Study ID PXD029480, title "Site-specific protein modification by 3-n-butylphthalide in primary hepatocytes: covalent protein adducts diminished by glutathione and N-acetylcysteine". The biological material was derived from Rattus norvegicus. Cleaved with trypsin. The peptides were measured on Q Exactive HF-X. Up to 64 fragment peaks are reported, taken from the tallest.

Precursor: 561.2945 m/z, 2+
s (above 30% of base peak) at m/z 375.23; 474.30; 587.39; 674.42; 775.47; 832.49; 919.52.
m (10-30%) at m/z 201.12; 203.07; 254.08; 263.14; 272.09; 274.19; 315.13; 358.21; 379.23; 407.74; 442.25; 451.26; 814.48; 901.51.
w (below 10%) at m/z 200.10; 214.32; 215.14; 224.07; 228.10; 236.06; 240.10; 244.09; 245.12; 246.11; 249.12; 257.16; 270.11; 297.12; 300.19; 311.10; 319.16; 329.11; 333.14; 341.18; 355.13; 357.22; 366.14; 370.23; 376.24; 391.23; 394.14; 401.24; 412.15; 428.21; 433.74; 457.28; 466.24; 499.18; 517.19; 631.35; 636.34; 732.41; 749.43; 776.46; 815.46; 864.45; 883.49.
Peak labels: 274.19 [y2 +VR], 375.23 [y3 +T], 474.30 [y4 +V], 587.39 [y5 +L], 674.42 [y6 +S], 775.47 [y7 +T], 832.49 [y8 +G], 919.52 [y9 +S], 203.07 [b2 +DS], 257.16 [y2-NH3], 357.22 [y3-H2O], 358.21 [y3-NH3], 457.28 [y4-NH3], 379.23 [y7-H2O^2+], 814.48 [y8-H2O], 815.46 [y8-NH3], 407.74 [y8-H2O^2+], 901.51 [y9-H2O], 451.26 [y9-H2O^2+], 272.09 [b3-H2O], 329.11 [b4-H2O], 517.19 [b6-H2O], 228.10 [internal-SGT-H2O], 246.11 [internal-SGT], 300.19 [internal-SLV], 333.14 [internal-SSGT], 401.24 [internal-TSLV]
First choice: DSSGTSLVTVR (99%)
Chemical formula: C45H80N14O19
Calculated mass: 1120.5724 Da
Bond coverage: 8 of 10
Neutral mass: 1120.574 Da
Order taken from the database: D1-S2, V10-R11